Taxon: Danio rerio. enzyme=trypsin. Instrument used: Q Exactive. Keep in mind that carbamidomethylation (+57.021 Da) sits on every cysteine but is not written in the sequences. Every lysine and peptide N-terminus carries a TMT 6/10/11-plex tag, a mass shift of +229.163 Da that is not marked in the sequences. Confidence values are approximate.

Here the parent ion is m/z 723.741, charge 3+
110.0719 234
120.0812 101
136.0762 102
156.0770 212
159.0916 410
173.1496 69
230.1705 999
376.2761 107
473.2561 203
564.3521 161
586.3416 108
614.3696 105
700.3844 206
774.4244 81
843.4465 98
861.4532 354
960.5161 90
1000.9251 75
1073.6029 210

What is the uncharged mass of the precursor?
2168.201 Da, which is the difference m/z − 1.00728 multiplied by 3.

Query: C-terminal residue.
Histidine, written H.

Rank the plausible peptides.
QDISTSVLWVNSKPH, probability 90%

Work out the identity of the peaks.
230.1705: whole tag
159.0916: imm. W
861.4532: b6+
110.0719: imm. H
156.0770: y1+
1073.6029: b8+
473.2561: b2+
586.3416: b3+
843.4465: b6-H2O+
960.5161: b7+
774.4244: b5+

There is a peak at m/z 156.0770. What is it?
The identity of the m/z 156.0770 peak is y1+: the last residue (H), charge 1+.

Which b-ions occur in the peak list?
b2, b3, b5, b6, b7 and b8.